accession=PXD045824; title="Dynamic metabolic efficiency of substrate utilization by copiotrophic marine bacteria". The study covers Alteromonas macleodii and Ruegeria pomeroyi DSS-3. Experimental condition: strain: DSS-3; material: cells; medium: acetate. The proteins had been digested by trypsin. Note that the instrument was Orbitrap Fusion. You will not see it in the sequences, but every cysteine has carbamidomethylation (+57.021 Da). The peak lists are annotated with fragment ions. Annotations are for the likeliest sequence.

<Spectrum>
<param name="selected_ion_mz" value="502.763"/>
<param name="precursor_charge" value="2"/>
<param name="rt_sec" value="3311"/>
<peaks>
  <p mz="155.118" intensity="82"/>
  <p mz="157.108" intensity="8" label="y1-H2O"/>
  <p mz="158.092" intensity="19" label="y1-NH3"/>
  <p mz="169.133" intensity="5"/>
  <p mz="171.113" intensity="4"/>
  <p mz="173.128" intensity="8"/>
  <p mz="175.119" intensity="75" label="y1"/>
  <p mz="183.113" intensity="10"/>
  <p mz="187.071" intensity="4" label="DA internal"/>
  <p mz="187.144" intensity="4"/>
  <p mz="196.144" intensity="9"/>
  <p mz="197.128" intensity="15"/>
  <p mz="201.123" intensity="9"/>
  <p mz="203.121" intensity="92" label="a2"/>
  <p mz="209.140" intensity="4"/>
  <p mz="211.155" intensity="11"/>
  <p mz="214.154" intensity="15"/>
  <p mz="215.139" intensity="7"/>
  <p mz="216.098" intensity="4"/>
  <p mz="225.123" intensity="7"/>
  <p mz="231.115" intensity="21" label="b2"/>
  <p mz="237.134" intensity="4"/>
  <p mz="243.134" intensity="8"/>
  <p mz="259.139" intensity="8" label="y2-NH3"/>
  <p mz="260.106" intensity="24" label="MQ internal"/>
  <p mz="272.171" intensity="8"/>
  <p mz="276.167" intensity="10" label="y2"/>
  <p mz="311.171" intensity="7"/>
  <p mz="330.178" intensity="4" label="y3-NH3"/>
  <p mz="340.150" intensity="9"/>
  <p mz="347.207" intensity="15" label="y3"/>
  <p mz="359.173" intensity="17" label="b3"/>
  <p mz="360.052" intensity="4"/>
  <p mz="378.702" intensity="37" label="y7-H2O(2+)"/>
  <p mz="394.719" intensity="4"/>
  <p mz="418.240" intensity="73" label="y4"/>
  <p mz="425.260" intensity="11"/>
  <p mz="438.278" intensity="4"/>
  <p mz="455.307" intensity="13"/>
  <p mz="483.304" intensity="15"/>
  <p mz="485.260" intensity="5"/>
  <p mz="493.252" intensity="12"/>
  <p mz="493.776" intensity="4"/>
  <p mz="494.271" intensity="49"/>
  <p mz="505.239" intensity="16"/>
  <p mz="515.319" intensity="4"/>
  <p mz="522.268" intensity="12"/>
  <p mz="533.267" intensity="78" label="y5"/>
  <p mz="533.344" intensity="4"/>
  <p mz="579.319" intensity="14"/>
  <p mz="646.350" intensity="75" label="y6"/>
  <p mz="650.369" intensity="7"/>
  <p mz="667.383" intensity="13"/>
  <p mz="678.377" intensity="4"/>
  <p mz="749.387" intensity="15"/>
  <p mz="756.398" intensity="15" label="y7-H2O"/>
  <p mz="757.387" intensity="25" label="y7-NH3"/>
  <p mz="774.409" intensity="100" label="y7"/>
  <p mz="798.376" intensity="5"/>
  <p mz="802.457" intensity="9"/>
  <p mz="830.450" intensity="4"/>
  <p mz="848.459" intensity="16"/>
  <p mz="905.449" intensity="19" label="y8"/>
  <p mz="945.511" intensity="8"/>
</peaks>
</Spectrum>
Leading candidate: VMQIDAATR
Match probability: 99%
Mods: none
Chemical formula: C41H73N13O14S
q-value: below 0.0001
Protein match: DNA mismatch repair protein MutS (mutS, Q5LWH0)
Residues: 267-275
Observed mass: 1003.511 Da
Probable second peptide in the scan: RVNIPSYR, 2+, precursor 502.78. Ions: b4 483.30, y4 522.27, b6 667.38, b7 830.45, y7 848.46